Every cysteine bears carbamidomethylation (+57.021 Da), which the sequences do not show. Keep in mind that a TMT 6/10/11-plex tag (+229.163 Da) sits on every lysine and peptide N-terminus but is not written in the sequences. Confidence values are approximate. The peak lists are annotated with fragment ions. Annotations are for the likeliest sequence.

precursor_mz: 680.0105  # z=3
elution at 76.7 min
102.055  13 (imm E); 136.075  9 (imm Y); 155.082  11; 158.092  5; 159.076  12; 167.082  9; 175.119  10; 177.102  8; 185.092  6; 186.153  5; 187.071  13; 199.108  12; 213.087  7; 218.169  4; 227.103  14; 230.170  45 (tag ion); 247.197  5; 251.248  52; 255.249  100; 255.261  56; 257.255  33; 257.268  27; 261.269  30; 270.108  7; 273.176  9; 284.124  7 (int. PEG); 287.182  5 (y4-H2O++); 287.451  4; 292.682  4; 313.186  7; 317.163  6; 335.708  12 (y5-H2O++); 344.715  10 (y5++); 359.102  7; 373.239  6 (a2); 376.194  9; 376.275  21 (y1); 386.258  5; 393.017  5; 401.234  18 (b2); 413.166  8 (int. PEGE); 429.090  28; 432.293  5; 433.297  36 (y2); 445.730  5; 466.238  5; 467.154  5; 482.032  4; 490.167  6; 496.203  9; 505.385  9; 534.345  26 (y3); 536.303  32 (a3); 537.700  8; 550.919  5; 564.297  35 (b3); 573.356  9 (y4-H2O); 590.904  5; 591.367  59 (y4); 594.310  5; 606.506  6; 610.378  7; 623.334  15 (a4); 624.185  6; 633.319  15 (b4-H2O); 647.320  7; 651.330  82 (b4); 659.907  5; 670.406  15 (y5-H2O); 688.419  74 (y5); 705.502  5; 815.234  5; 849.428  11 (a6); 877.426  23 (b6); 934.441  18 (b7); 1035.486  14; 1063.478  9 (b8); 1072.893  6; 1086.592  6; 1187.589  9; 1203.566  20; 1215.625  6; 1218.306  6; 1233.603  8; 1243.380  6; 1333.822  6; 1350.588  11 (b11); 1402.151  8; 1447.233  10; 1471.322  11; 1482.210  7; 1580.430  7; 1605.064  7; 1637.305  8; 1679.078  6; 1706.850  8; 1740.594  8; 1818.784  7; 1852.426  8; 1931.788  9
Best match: GNYSPEGETGEPGTGK
Posterior probability: 99%
Modifications: only the fixed ones
Monoisotopic mass: 2037.0057 Da
Precursor error: +2.0 ppm
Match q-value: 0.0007
Protein: Phenylalanine-4-hydroxylase (A0A3Q2D4E9)
Protein positions: 28-43
Precursor neutral mass: 2037.010 Da
Termini: one end was not made by the enzyme

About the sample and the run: The specimen is from Cyprinodon variegatus. Conditions of this sample: run type: fraction series; material: liver; sex: male; TMT mix: 5 ethinyl estradiol 100 ng/L pools and 5 solvent control (DMSO) pools; time: 7 days exposure. Proteins were proteolysed with trypsin. Spectrometer: LTQ Orbitrap Elite.